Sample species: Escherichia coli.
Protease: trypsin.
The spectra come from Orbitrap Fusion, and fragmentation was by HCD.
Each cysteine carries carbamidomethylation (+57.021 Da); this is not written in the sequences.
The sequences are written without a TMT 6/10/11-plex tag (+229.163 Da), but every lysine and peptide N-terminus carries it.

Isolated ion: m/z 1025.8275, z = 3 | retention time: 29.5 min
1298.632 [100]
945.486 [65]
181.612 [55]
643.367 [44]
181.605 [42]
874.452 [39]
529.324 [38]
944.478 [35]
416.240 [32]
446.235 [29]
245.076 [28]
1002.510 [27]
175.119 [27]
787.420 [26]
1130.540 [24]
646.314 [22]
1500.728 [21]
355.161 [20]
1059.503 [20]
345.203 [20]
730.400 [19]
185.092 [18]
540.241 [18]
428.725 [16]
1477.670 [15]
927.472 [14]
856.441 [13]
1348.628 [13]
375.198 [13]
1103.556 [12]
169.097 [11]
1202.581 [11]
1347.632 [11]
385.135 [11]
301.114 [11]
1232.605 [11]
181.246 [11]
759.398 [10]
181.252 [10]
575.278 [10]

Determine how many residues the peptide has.
Residues: 29.

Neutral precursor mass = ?
3074.461 Da [(m/z − 1.00728) × 3].

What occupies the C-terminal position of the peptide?
The residue is arginine (R).

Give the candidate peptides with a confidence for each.
DALNSGSAGTEDEVTTPAADNAIAEAAER (confidence 0.99)

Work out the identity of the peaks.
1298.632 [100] y(13)
945.486 [65] b(8)
181.612 [55] ?
643.367 [44] b(4)
181.605 [42] ?
874.452 [39] b(7)
529.324 [38] b(3)
944.478 [35] y(9)
416.240 [32] b(2)
446.235 [29] y(4)
245.076 [28] ED internal
1002.510 [27] b(9)
175.119 [27] y(1)
787.420 [26] b(6)
1130.540 [24] y(11)
646.314 [22] y(6)
1500.728 [21] y(15)
355.161 [20] PAAD internal
1059.503 [20] y(10)
345.203 [20] b(1)
730.400 [19] b(5)
185.092 [18] ?
540.241 [18] PAADNA internal
428.725 [16] ?
1477.670 [15] ?
927.472 [14] b(8)-H2O
856.441 [13] b(7)-H2O
1348.628 [13] b(12) 13C
375.198 [13] y(3)
1103.556 [12] b(10)
169.097 [11] PA internal
1202.581 [11] ?
1347.632 [11] b(12)
385.135 [11] ?
301.114 [11] ADN internal
1232.605 [11] b(11)
181.246 [11] ?
759.398 [10] y(7)
181.252 [10] ?
575.278 [10] y(5)